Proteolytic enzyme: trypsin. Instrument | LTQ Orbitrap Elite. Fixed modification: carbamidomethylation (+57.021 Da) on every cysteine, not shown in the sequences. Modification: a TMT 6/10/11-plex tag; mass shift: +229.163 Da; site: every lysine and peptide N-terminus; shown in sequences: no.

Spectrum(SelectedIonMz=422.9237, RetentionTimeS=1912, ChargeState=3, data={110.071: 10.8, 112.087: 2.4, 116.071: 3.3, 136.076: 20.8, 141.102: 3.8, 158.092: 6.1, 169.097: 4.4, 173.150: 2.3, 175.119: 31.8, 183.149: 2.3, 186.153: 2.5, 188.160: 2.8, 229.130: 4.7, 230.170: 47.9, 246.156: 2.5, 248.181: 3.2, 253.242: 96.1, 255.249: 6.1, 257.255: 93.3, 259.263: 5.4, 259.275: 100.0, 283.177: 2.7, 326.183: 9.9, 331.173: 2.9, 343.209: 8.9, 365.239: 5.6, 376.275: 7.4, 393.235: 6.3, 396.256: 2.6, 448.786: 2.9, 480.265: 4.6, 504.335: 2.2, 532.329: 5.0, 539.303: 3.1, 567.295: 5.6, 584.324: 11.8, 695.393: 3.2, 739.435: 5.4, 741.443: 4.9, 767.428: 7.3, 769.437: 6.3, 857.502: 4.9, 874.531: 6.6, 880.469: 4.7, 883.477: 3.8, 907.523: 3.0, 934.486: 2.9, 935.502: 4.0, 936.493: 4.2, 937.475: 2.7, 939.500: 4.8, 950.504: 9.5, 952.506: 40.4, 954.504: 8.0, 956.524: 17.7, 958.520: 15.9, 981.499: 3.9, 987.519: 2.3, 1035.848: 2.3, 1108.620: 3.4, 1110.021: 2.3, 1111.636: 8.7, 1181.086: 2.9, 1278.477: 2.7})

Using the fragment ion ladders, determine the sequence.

The neutral mass is 1265.749 Da for the 3+ precursor at m/z 422.9237.

Reading from the C-terminal end, the y series starts at water plus a proton (19.018):
y1 175.119: +156.101 = R
y2 246.156: +71.037 = A
y3 343.209: +97.053 = P
y? 874.531: +531.322 = residues not identified by this step
Mass difference, last y ion to MH+: 392.23 = Y with the terminal +229.16

b ladder, starting at 1.007 for a proton, read from the N-terminus:
b1 393.235: +392.228 = Y with the terminal +229.16
b2 480.265: +87.030 = S
b3 567.295: +87.030 = S

Across the two ladders, b 567.295 to the complement of y 343.209: 357.26 = K(+229.16)

Peptide: YSSKPAR | calculated mass: 1265.750 Da.

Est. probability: 0.99
Explained peaks:
  112.087 immonium R-NH3
  136.076 immonium Y
  158.092 y1-NH3
  175.119 y1
  229.130 y2-NH3
  230.170 tag ion
  246.156 y2
  326.183 y3-NH3
  343.209 y3
  365.239 a1
  393.235 b1
  480.265 b2
  539.303 a3
  567.295 b3
  857.502 y6-NH3
  874.531 y6
  907.523 b4-NH3